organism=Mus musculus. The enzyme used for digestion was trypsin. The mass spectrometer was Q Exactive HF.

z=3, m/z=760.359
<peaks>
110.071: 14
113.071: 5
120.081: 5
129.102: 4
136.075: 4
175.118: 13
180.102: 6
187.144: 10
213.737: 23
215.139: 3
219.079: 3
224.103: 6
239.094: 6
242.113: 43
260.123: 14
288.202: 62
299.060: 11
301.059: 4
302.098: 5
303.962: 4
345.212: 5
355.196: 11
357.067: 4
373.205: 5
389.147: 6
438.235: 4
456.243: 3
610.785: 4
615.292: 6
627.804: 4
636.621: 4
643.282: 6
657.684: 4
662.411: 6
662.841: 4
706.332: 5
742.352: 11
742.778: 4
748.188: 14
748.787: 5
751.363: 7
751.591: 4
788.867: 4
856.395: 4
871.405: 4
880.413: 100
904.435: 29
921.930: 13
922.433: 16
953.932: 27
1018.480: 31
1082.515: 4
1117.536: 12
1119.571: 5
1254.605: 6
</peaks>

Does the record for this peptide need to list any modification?
Yes, it carries oxidation on M5.

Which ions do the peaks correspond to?
175.118 (y1) | 288.202 (y2) | 706.332 (y6) | 904.435 (y8) | 1018.480 (y9) | 1117.536 (y10) | 1254.605 (y11) | 627.804 (y11²⁺) | 880.413 (y16²⁺) | 953.932 (y17²⁺) | 260.123 (b3) | 373.205 (b4) | 871.405 (y16-H2O²⁺) | 921.930 (y17-CH4SO²⁺) | 242.113 (b3-H2O) | 355.196 (b4-H2O) | 456.243 (b5-CH4SO) | 345.212 (a4) | 187.144 (TI-CO internal) | 215.139 (TI internal) | 643.282 (PSSSFH internal) | 110.071 (imm H) | 120.081 (imm F) | 922.433 (y17-CH4SO²⁺+i)

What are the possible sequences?
ASTIM[Oxidation]PSSSFHVNPTSSEDLR
Estimated probability: 99%

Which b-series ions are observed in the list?
b3 and b4.